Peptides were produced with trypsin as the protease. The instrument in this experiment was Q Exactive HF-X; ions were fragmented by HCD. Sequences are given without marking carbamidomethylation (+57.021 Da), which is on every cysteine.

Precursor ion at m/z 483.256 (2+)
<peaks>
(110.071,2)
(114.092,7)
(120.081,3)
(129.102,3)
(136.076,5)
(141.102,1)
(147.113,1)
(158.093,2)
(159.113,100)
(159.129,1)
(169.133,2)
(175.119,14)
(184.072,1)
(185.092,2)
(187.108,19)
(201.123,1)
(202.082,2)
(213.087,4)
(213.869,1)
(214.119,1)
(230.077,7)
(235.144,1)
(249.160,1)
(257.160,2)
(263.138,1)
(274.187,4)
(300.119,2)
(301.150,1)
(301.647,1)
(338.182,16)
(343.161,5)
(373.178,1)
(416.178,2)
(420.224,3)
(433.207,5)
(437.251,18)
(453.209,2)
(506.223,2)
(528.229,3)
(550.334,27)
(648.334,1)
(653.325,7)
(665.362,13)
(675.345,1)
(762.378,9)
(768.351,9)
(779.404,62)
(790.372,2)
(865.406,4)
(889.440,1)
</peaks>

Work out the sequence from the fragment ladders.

Precursor m/z 483.256 at 2+ works out to 964.497 Da neutral mass.

y ladder from the C-terminus, baseline water + proton = 19.018:
y1 175.119: +156.101 = R
y2 274.187: +99.068 = V
y3 437.251: +163.064 = Y
y4 550.334: +113.083 = L/I
y5 665.362: +115.028 = D
y6 779.404: +114.042 = N
Last y ion to whole peptide (MH+): 186.10 = maybe S + V; order not shown

The b series is read from the N-terminus and starts from a proton (1.007):
b2 187.108: +186.101 = maybe S + V; order not shown
b3 301.150: +114.042 = N
b4 416.178: +115.028 = D

The steps fix (186.101 Da)NDLYVR, where a mass stands for residues that they leave open. I and L are not distinguished.

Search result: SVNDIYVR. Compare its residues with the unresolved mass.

The gap of 186.101 is SV, calculated 186.100.
Peptide mass: 964.498 Da (calculated).

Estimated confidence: 0.99
Interpreted peaks: 136.076: imm. Y, 158.093: y1-NH3, 159.113: a2, 175.119: y1, 187.108: b2, 202.082: int ND-CO, 214.119: int VN, 230.077: int ND, 235.144: int YV-CO, 257.160: y2-NH3, 263.138: int YV, 274.187: y2, 301.150: b3, 343.161: int NDI, 416.178: b4, 420.224: y3-NH3, 437.251: y3, 506.223: int NDIY, 550.334: y4, 648.334: y5-NH3, 665.362: y5, 762.378: y6-NH3, 779.404: y6
Likely co-fragmented peptide: VPDSIDYR, charge 2, m/z 482.74; its peaks: 338.182: y2, 453.209: y3, 653.325: y5, 768.351: y6, 865.406: y7